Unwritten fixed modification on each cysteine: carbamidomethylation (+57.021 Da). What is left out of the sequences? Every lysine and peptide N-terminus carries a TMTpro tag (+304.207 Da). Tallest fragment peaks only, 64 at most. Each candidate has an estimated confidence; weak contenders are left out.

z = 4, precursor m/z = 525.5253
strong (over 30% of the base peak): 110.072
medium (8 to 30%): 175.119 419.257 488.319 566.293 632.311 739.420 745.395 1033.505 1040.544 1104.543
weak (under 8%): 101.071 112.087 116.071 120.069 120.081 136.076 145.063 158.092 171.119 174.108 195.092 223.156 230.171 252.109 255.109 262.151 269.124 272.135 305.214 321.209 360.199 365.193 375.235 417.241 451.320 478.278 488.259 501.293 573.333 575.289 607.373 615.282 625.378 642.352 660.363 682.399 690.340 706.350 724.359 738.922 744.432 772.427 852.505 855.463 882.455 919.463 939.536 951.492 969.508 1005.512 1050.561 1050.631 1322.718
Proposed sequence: LNSH[Oxidation]M[Oxidation]NALHLGSQANR - 70%
Observed mass: 2098.072 Da
Matched peaks:
- 101.071: imm(Q)
- 110.072: imm(H)
- 112.087: imm(R-NH3)
- 145.063: internal GS
- 158.092: y1-NH3
- 175.119: y1
- 272.135: y2-NH3
- 305.214: whole tag
- 360.199: y3
- 488.259: y4
- 575.289: y5
- 615.282: y6-NH3
- 632.311: y6
- 744.432: a4
- 745.395: y7
- 772.427: b4
- 855.463: b5-CH4SO
- 882.455: y8
- 919.463: b5
- 969.508: b6-CH4SO
- 1005.512: a6
- 1033.505: b6
- 1040.544: b7-CH4SO
- 1104.543: b7

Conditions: The sample comes from Homo sapiens. The study profiled the effects of 46 drugs and 8 tool compounds with different levels of liver-injury concern on the secretome of HepaRG hepatocyte-like cells, using TMT-based proteomics. Intracellular thermal proteome profiling was used to link dysregulated mechanisms to extracellular markers. Sample conditions: strain: HepaRG. Digestion was done with trypsin.